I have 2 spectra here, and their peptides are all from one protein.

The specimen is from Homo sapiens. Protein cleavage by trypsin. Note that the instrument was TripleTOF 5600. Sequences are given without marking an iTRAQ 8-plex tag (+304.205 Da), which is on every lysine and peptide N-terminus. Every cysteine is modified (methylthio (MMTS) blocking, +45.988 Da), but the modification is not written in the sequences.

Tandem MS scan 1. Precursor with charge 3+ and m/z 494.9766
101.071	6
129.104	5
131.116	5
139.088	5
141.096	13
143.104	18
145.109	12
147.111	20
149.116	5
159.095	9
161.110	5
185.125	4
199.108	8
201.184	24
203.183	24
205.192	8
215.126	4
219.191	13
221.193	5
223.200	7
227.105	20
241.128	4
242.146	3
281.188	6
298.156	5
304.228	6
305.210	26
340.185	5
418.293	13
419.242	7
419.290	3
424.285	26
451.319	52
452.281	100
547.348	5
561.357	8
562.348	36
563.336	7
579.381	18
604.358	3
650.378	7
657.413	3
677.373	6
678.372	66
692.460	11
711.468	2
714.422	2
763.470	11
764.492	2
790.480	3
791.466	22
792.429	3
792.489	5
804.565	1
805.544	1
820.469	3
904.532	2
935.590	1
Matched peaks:
451.319	y1 +K
579.381	y2 +Q
692.460	y3 +L
805.544	y4 +I
452.281	b1 +F
678.372	b3 +PE
791.466	b4 +I
904.532	b5 +L
562.348	y2-NH3
424.285	a1
650.378	a3
340.185	internal-PEI
101.071	imm(Q)
305.210	cleaved tag
Assignment: FPEILQK, 0.95

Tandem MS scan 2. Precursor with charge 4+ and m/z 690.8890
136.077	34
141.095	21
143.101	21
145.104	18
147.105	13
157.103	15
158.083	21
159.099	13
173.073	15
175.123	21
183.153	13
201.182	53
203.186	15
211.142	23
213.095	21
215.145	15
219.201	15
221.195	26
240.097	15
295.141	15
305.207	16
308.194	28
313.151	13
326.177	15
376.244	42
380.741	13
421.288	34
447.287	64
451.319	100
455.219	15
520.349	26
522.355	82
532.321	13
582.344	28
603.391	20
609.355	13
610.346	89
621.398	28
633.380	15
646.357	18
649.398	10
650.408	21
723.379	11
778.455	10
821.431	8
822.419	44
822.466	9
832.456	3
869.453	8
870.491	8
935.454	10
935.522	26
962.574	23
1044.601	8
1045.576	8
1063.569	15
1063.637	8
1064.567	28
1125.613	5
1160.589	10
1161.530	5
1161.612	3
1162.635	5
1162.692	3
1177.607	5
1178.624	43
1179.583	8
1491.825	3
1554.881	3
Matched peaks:
451.319	y1 +K
522.355	y2 +A
650.408	y3 +Q
962.574	y6 +PSQ
1162.692	y8 +VT
376.244	b1 +A
447.287	b2 +A
610.346	b3 +Y
822.419	b5 +PD
935.522	b6 +L
1064.567	b7 +E
633.380	y3-NH3
1045.576	y7-H2O
1160.589	b8-H2O
582.344	a3
211.142	internal-PL
295.141	internal-PSQ-H2O
313.151	internal-PSQ
520.349	internal-PPLLV
621.398	internal-PPLLVT
136.077	imm(Y)
Assignment: AAYPDLENPPLLVTPSQQAK, 0.99

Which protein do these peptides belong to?
Arginine--tRNA ligase, cytoplasmic (RARS1, P54136).

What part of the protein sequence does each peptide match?
AAYPDLENPPLLVTPSQQAK (90-109), FPEILQK (581-587).

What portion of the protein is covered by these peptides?
4% (27 of 660 residues).